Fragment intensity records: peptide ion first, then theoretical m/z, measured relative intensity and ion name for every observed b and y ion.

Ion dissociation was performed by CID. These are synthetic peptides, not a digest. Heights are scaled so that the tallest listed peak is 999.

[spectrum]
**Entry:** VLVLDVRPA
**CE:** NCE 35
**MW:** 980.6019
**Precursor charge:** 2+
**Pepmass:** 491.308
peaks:
Masse 187.108 Int. 190 "y2"
Masse 213.160 Int. 529 "b2"
Masse 312.228 Int. 380 "b3"
Masse 343.209 Int. 140 "y3"
Masse 385.232 Int. 250 "y7 2+"
Masse 398.258 Int. 130 "b7 2+"
Masse 425.312 Int. 290 "b4"
Masse 441.774 Int. 60 "y8 2+"
Masse 442.277 Int. 320 "y4"
Masse 446.784 Int. 120 "b8 2+"
Masse 540.339 Int. 160 "b5"
Masse 557.304 Int. 629 "y5"
Masse 639.408 Int. 90 "b6"
Masse 670.388 Int. 859 "y6"
Masse 769.457 Int. 999 "y7"
Masse 795.509 Int. 509 "b7"
Masse 882.541 Int. 20 "y8"

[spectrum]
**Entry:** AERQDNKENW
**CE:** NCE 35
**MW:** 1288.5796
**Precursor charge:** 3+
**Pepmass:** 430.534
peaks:
Masse 201.087 Int. 81 "b2"
Masse 205.097 Int. 216 "y1"
Masse 243.127 Int. 54 "b4 2+"
Masse 300.640 Int. 162 "b5 2+"
Masse 319.140 Int. 27 "y2"
Masse 357.188 Int. 27 "b3"
Masse 357.662 Int. 108 "b6 2+"
Masse 403.177 Int. 81 "y6 2+"
Masse 421.709 Int. 162 "b7 2+"
Masse 485.247 Int. 54 "b4"
Masse 486.231 Int. 135 "b8 2+"
Masse 543.252 Int. 999 "b9 2+"
Masse 545.257 Int. 243 "y8 2+"
Masse 576.278 Int. 54 "y4"
Masse 600.274 Int. 81 "b5"
Masse 609.779 Int. 108 "y9 2+"
Masse 690.321 Int. 54 "y5"

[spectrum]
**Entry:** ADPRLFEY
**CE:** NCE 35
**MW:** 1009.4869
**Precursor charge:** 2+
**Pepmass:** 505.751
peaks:
Masse 182.081 Int. 240 "y1"
Masse 187.071 Int. 110 "b2"
Masse 277.158 Int. 10 "b5 2+"
Masse 311.124 Int. 60 "y2"
Masse 412.719 Int. 999 "y6 2+"
Masse 415.214 Int. 290 "b7 2+"
Masse 440.225 Int. 50 "b4"
Masse 458.192 Int. 60 "y3"
Masse 470.232 Int. 30 "y7 2+"
Masse 553.309 Int. 110 "b5"
Masse 571.276 Int. 20 "y4"
Masse 700.378 Int. 190 "b6"
Masse 727.377 Int. 10 "y5"
Masse 824.430 Int. 370 "y6"
Masse 829.420 Int. 450 "b7"

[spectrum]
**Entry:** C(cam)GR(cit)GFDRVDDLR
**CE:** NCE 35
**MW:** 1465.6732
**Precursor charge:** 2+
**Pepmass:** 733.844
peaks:
Masse 288.203 Int. 879 "y2"
Masse 375.145 Int. 10 "b3"
Masse 403.230 Int. 100 "y3"
Masse 518.257 Int. 20 "y4"
Masse 546.775 Int. 170 "y9 2+"
Masse 617.325 Int. 20 "y5"
Masse 625.318 Int. 20 "y10 2+"
Masse 646.788 Int. 10 "b11 2+"
Masse 653.829 Int. 10 "y11 2+"
Masse 694.261 Int. 90 "b6"
Masse 773.426 Int. 100 "y6"
Masse 1064.458 Int. 150 "b9"
Masse 1092.543 Int. 60 "y9"
Masse 1179.485 Int. 999 "b10"
Masse 1292.569 Int. 20 "b11"